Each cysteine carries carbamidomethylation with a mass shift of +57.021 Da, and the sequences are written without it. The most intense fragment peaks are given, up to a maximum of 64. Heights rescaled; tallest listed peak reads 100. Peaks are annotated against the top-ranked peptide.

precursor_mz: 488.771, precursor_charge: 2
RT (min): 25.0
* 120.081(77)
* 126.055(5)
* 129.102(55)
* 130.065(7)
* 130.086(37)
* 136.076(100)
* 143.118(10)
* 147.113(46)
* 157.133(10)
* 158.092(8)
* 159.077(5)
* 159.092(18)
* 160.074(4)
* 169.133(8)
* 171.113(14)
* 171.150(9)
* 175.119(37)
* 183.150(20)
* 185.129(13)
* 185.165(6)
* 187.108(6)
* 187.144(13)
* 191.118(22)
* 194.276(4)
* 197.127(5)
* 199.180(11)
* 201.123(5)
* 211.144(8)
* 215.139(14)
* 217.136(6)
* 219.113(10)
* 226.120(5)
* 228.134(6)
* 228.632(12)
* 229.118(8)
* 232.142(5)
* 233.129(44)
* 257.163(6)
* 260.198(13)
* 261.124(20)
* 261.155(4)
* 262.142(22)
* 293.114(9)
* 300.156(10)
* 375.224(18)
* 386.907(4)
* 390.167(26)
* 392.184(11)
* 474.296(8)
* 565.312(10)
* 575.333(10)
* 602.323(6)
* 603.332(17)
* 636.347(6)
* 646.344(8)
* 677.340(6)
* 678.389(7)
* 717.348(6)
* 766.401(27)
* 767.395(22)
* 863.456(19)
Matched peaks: 147.113 y1 +K, 262.142 y2 +D, 375.224 y3 +L, 474.296 y4 +V, 603.332 y5 +E, 766.401 y6 +Y, 863.456 y7 +P, 211.144 b2 +IP, 602.323 b5 +YEV, 129.102 y1-H2O, 130.086 y1-NH3, 183.150 a2, 390.167 internal PYE, 392.184 internal YEV, 717.348 internal PYEVLD, 136.076 Imm-Y
Possible peptides:
1) IPYEVLDK (confident)
Theoretical neutral mass: 975.5277 Da; Matched intensity: 44%; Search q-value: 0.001; Measured neutral mass: 975.527 Da; Order not fixed by the main ion series: none

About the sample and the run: Digestion enzyme: trypsin. Setup: Q Exactive HF, HCD.